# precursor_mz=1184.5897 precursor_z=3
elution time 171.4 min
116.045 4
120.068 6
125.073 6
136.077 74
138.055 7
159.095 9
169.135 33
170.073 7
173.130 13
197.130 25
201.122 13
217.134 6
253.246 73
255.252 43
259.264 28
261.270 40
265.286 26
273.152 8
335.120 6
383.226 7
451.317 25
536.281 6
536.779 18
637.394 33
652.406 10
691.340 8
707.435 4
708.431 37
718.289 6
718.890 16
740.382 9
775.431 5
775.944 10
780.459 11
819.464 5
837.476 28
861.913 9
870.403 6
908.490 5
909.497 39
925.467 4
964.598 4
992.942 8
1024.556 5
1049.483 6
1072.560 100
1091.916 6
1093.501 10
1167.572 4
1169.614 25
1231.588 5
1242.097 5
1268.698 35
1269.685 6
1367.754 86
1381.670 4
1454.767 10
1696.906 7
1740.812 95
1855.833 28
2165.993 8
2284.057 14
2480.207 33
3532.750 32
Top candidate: (tmtpro)-SFIQEYPVVSIEDPFDQDDWEAWK(tmtpro) - secure
Mods: a TMTpro tag on the N-terminus and a TMTpro tag on K24; Molecular formula: C153[13C]14H237N31[15N]4O50; Calculated mass: 3550.7430 Da; Cleavages seen: 16 of 23; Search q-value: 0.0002; Order not shown by the fragments: S1-I3, P14-D16, Q17-W20
Peak labels:
  1072.560 b6
  1740.812 y11
  1367.754 b9
  136.077 immonium Y
  909.497 b5
  708.431 y3
  1268.698 b8
  637.394 y2
  2480.207 y18
  837.476 y4
  1855.833 y12
  451.317 y1
  1169.614 b7
  2284.057 y16
  201.122 SI internal
  780.459 b4
  652.406 b3
  1454.767 b10
  861.913 y11-H2O++
  691.340 y8++
  992.942 y13++
  1696.906 b12
  383.226 PVVS internal
  1049.483 y14++
  819.464 y4-H2O
  1231.588 y18-H2O++
  1381.670 y8

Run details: The sample under study is from Cricetulus griseus. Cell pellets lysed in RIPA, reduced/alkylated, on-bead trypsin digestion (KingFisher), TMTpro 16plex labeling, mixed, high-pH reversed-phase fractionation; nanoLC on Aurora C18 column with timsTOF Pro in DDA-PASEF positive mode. Recorded for this sample: run type: fraction series; strain: CHO-K1 GS; material: cells; extract: tryptic peptides, high pH reversed-phase fraction; fraction: fraction 3. Digest: trypsin. Mass spectrometer: timsTOF Pro.